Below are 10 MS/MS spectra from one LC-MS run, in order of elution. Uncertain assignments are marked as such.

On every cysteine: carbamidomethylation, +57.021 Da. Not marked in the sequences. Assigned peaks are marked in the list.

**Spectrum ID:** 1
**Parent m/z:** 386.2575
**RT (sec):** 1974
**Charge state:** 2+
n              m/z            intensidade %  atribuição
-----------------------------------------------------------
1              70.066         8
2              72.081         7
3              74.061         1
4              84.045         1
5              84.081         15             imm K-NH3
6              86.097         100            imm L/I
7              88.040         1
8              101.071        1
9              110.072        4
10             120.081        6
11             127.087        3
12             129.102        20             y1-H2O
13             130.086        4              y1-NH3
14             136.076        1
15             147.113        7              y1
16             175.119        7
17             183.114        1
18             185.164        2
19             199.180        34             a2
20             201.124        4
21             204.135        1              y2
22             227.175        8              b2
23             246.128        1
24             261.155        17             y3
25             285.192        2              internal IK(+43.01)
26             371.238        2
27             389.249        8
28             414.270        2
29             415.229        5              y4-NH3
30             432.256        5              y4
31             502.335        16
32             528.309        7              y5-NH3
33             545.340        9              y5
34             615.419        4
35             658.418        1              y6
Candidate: LLIK(+43.01)GGK
Match confidence: 85%
Calculated monoisotopic mass: 770.5014 Da

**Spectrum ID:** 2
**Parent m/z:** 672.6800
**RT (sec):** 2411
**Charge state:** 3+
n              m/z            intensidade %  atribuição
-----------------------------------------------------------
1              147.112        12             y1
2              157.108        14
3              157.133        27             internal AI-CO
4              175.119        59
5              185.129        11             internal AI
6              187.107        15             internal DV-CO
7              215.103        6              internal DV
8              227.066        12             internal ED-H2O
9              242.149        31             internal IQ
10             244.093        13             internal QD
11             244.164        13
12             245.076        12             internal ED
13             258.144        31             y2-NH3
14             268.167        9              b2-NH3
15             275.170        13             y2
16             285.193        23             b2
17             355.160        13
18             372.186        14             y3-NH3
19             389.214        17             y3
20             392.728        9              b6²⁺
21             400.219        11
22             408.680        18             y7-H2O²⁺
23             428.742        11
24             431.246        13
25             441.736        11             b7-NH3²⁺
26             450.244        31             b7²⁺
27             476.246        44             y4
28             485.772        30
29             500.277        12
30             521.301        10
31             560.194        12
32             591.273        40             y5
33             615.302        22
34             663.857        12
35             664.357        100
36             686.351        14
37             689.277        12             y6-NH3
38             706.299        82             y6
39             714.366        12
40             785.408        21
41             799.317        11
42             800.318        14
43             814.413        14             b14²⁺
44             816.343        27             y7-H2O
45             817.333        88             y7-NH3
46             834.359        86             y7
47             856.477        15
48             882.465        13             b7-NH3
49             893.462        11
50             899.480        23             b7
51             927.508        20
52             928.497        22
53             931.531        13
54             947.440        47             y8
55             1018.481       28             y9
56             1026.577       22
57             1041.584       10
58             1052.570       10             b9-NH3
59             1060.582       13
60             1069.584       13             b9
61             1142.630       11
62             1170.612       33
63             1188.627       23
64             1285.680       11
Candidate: IK(+43.01)KLEEDVAIQDDSNQK
Match confidence: 85%
Calculated monoisotopic mass: 2015.0171 Da

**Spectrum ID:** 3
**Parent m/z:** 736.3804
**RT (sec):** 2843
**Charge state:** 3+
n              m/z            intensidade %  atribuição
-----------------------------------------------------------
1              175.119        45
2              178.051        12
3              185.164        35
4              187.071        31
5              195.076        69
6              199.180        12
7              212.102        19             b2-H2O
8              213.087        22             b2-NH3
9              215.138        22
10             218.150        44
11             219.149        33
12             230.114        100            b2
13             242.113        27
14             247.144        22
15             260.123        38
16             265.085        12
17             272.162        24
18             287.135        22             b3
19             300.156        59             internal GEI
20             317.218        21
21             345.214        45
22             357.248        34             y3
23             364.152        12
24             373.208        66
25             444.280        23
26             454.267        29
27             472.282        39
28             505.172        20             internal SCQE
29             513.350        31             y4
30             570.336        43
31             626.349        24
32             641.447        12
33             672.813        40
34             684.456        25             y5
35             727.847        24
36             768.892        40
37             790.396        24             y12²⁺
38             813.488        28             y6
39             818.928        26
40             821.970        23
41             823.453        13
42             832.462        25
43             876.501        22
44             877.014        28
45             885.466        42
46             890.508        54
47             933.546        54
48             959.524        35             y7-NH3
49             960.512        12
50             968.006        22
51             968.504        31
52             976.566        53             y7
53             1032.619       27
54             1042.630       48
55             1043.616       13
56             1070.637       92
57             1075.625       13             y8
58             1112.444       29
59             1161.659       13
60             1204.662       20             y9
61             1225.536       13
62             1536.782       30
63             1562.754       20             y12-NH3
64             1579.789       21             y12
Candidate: TQGEIVSCQEVYEK(+43.01)RPLK
Match confidence: 90%
Calculated monoisotopic mass: 2206.1052 Da

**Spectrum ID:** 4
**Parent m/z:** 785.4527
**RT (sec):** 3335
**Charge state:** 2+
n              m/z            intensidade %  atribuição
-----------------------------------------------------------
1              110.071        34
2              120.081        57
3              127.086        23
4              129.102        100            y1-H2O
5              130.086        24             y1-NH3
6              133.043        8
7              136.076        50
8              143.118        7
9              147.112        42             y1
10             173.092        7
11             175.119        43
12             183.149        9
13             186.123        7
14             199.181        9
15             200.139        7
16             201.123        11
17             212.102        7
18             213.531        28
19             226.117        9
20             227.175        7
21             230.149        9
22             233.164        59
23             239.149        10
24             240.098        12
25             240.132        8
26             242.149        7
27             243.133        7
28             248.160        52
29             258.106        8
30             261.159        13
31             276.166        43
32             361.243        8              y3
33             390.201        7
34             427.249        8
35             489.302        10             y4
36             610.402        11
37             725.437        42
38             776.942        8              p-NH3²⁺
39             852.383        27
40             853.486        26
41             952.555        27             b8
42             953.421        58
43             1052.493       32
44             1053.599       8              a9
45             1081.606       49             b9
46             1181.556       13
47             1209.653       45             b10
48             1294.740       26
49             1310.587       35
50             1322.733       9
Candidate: (+43.01)-VLRNELALEQTLK
Match confidence: 10%
Other contenders: (+43.01)-VIRNELALEQLTK (confidence 10%); (+43.01)-VIRNELALEQTLK (confidence 5%)

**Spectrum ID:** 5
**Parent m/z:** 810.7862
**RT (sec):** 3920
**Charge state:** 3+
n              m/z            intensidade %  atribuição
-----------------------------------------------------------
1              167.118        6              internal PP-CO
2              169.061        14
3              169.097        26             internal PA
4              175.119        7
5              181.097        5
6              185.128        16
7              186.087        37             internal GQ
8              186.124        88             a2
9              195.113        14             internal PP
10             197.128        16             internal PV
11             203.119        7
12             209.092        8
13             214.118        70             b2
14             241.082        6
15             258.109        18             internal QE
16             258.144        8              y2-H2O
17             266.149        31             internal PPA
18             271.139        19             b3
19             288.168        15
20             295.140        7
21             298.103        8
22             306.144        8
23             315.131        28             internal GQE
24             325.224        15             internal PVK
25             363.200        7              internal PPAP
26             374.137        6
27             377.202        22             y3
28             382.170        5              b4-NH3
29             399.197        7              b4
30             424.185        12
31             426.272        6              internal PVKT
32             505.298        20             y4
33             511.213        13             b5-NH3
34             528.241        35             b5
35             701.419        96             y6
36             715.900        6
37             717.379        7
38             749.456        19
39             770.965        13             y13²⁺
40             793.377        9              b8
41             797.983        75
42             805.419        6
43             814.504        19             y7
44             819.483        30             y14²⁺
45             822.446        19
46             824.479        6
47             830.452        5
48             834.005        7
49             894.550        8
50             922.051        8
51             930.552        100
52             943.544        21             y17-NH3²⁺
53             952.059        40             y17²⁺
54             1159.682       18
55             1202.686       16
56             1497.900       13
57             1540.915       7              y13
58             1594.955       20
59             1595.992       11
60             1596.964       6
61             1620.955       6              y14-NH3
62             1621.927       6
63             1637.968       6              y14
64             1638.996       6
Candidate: NVGQEPPAPPPTFK(+43.01)LIPVKTEK
Match confidence: 30%

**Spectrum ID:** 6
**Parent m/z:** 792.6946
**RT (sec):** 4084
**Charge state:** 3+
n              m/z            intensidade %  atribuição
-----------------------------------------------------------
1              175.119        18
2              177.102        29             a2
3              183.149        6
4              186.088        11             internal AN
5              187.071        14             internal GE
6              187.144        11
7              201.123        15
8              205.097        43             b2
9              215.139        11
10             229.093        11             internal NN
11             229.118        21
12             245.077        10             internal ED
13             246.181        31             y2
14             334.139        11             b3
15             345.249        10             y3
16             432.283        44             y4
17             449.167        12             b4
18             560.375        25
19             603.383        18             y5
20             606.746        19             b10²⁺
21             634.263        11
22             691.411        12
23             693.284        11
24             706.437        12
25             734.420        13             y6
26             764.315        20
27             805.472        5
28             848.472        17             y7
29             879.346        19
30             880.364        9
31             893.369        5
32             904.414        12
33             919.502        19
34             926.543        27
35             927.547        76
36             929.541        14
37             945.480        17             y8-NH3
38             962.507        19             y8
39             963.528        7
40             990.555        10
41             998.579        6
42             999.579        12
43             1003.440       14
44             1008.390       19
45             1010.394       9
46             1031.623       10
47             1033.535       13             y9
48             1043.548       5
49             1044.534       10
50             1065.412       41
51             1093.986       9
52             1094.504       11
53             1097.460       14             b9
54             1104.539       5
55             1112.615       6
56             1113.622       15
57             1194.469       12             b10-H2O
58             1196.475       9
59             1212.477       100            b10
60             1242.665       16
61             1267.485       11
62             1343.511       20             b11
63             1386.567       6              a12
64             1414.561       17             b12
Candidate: FGEDAERYEDMANNMK(+43.01)SVVK
Match confidence: 90%
Calculated monoisotopic mass: 2375.0522 Da

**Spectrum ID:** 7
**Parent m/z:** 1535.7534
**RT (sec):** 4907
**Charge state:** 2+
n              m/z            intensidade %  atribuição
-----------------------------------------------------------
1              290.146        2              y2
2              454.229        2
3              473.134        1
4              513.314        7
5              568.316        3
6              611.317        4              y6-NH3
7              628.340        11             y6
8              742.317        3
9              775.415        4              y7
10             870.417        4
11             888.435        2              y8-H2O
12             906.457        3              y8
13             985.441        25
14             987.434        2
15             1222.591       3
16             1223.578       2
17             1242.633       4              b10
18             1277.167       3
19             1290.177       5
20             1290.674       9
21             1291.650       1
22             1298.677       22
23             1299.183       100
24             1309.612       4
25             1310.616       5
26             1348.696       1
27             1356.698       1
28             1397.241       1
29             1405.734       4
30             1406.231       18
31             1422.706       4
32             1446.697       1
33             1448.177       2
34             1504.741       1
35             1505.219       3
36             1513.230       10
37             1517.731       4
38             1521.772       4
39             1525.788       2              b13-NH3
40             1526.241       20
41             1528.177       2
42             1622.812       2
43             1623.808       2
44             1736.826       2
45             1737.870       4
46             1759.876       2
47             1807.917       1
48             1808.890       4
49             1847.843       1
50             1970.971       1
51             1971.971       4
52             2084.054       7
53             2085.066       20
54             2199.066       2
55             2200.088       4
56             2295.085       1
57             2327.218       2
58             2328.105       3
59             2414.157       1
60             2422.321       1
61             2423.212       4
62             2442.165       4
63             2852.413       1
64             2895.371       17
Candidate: SDIDIRKDLWSNVVMSGGSTMFPGIADR picked at isotope +3
Match confidence: 55%

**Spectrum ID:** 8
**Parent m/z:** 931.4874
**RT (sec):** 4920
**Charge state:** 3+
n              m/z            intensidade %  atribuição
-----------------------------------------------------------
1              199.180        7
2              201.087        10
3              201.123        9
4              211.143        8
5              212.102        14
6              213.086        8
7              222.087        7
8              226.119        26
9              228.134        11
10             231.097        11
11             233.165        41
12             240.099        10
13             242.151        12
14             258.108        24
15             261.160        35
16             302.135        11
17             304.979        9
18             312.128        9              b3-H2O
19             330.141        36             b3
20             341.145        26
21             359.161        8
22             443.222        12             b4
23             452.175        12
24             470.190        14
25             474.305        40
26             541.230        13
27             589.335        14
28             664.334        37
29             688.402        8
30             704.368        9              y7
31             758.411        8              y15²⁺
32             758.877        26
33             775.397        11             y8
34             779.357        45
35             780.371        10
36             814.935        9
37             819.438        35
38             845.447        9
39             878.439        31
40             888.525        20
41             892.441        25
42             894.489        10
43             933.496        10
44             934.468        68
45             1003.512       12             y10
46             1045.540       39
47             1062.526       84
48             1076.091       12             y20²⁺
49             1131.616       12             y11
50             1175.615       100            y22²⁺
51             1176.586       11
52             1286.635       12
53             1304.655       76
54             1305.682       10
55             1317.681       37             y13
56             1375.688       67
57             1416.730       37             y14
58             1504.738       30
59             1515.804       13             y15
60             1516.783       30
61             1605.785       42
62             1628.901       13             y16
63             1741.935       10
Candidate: NSQLAQFN(+0.98)FILVVGEKEVASGTANVR
Match confidence: 85%
Calculated monoisotopic mass: 2791.4505 Da

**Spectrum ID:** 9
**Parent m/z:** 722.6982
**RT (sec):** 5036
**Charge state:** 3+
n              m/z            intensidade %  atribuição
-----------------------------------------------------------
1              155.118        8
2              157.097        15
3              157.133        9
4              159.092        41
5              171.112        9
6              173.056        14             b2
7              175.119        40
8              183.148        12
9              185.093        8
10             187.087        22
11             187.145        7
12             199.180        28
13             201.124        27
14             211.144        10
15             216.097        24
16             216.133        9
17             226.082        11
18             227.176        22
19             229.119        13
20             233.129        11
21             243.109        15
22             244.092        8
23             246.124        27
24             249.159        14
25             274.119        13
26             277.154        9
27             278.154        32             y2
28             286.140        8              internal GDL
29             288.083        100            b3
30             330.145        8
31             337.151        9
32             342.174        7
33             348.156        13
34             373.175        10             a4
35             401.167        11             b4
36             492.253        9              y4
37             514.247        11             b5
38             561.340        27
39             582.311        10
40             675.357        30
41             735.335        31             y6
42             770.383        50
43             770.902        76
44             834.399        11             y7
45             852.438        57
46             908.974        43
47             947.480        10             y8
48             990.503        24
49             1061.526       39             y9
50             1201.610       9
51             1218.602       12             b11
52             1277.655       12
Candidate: DGDLLLDFSKNLVNEDVMK picked at isotope +1
Match confidence: 98%
Calculated monoisotopic mass: 2164.0722 Da

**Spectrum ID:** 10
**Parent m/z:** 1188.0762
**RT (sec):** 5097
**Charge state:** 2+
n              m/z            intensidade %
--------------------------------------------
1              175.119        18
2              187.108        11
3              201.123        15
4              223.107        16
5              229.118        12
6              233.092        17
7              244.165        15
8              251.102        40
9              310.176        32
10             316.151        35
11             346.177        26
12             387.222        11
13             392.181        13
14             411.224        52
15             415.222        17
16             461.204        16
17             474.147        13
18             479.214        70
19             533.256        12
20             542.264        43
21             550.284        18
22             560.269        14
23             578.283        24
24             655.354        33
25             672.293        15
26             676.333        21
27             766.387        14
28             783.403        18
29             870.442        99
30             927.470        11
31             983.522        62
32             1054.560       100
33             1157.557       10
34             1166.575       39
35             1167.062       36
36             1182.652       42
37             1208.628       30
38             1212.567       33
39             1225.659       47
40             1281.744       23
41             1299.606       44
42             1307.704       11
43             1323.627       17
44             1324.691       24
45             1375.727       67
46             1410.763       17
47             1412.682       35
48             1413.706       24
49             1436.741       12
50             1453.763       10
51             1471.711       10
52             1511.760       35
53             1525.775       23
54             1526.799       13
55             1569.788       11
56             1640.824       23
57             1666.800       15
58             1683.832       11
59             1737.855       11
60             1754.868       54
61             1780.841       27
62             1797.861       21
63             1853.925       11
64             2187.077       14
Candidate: none found

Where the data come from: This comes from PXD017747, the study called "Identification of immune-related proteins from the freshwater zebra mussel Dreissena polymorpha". The biological material was derived from Dreissena polymorpha. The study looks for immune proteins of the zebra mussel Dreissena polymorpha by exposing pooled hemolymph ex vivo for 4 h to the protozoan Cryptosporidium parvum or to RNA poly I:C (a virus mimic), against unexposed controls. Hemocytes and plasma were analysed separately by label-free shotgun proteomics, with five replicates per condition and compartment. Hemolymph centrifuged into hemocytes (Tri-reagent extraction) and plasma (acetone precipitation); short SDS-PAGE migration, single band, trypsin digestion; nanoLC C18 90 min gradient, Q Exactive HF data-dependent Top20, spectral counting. Peptides were produced with trypsin as the protease. Analysis was carried out on Q Exactive HF.